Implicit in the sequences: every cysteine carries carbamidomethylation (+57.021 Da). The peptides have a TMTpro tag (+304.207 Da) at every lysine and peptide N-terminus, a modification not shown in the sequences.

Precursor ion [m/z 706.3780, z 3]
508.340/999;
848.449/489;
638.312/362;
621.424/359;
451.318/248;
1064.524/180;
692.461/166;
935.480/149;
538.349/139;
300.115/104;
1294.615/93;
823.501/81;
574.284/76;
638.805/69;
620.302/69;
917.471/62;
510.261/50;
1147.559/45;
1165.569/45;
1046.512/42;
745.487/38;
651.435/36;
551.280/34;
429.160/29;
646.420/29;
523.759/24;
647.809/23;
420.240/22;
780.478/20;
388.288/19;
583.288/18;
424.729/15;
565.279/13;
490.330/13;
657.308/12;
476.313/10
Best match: DMSPLSETEMALGK
How sure: 99%
Elemental formula: C78[13C]14H155N17[15N]4O30S2
Error: +3.8 ppm
Share of listed intensity explained: 83%
Backbone bonds with an ion: 12 of 13
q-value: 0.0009
Ions assigned:
- 420.240: b1
- 451.318: y1
- 490.330: y2-H2O
- 508.340: y2
- 551.280: b2
- 620.302: b3-H2O
- 621.424: y3
- 638.312: b3
- 657.308: int. PLSETE
- 692.461: y4
- 823.501: y5
- 848.449: b5
- 917.471: b6-H2O
- 935.480: b6
- 1046.512: b7-H2O
- 1064.524: b7
- 1147.559: b8-H2O
- 1165.569: b8
- 1294.615: b9

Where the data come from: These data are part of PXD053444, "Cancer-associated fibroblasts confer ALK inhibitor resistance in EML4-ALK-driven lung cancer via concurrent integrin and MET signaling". Taxonomy: Homo sapiens. Conditions of this sample: run type: fraction series; extract: whole proteome (no phospho-enrichment); tmt channels: vehicle (DMSO) or ALK inhibitor (AL1), monoculture or coculture with fibroblasts, 4 replicates each; fraction: 12. Cleaved with trypsin. The mass spectrometer was Q Exactive.